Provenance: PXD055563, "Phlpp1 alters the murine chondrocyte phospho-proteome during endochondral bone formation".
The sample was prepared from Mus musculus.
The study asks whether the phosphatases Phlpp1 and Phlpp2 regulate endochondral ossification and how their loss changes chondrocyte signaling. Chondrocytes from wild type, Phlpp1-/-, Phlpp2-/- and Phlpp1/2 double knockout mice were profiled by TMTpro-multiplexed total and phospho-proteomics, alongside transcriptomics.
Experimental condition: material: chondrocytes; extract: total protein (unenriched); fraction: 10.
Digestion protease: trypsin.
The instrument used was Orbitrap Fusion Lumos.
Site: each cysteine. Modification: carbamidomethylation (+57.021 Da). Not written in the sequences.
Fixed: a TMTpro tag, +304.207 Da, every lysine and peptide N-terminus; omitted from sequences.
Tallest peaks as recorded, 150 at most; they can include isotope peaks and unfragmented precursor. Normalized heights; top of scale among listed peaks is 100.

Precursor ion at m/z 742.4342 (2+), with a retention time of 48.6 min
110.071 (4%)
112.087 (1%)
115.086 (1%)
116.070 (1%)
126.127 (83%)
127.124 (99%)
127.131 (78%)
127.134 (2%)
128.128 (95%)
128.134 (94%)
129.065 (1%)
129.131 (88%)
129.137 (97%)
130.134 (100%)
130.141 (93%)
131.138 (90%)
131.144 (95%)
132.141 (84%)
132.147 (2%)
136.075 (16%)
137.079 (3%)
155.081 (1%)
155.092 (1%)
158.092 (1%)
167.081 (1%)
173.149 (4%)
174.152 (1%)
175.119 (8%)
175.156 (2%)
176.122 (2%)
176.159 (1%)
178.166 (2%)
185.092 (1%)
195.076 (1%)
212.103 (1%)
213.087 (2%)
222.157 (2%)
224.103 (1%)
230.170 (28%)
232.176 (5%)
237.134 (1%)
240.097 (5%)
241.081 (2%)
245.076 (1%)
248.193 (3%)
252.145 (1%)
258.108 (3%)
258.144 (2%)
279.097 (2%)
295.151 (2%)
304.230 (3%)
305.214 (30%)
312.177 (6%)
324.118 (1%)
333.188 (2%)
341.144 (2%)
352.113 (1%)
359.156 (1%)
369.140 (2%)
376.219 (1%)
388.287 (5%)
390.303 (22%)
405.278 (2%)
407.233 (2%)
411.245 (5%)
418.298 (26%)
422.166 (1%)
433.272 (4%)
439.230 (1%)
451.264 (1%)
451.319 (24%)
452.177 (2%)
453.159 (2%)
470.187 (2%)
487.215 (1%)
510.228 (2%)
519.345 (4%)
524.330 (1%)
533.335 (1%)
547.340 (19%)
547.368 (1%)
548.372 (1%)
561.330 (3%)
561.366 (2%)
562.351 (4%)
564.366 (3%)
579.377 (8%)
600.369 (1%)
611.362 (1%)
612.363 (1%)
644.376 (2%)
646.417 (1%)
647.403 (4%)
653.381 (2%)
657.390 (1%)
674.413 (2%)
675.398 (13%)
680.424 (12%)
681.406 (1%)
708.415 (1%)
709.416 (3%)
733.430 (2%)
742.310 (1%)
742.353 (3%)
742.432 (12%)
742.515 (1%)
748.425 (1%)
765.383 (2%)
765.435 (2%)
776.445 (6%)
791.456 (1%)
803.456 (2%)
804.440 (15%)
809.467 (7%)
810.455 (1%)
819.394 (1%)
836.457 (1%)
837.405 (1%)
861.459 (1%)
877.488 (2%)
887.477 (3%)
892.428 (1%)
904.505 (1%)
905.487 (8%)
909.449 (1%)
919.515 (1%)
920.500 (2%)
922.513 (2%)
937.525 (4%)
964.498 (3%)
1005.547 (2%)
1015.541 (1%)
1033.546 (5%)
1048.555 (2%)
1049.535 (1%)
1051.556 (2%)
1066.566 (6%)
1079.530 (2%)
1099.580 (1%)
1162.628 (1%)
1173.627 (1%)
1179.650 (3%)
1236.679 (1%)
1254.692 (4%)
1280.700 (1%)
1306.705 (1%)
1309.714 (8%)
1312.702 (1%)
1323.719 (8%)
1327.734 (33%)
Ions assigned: 451.319 is y1 +K, 579.377 is y2 +Q, 680.424 is y3 +T, 809.467 is y4 +E, 937.525 is y5 +Q, 1066.566 is y6 +E, 418.298 is b1 +I, 547.340 is b2 +E, 675.398 is b3 +Q, 804.440 is b4 +E, 905.487 is b5 +T, 1033.546 is b6 +Q, 561.366 is y2-H2O, 562.351 is y2-NH3, 791.456 is y4-H2O, 919.515 is y5-H2O, 920.500 is y5-NH3, 1048.555 is y6-H2O, 1049.535 is y6-NH3, 657.390 is b3-H2O, 887.477 is b5-H2O, 1015.541 is b6-H2O, 390.303 is a1, 519.345 is a2, 647.403 is a3, 776.445 is a4, 877.488 is a5, 1005.547 is a6, 733.430 is precursor-H2O 2+, 742.432 is precursor 2+, 240.097 is EQ-H2O internal, 258.108 is EQ internal, 341.144 is QET-H2O internal, 359.156 is QET internal, 487.215 is QETQ internal, 305.214 is tag ion, 126.127 is reporter ion, 127.124 is reporter ion, 127.131 is reporter ion, 127.134 is reporter ion, 128.128 is reporter ion, 128.134 is reporter ion, 129.131 is reporter ion, 129.137 is reporter ion, 130.134 is reporter ion, 130.141 is reporter ion, 131.138 is reporter ion, 131.144 is reporter ion, 132.141 is reporter ion, 132.147 is reporter ion
Best match: IEQETQK [very high, 99%]
Molecular formula: C52[13C]14H112N12[15N]4O21; Cleavages seen: 6 of 6; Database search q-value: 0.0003; Precursor neutral mass: 1482.854 Da; Order not shown by the fragments: none
Looks chimeric with: QQLETEK, 2+, precursor 742.43. Ions: 561.330 is b2, 674.413 is b3, 681.406 is y3, 803.456 is b4, 810.455 is y4, 904.505 is b5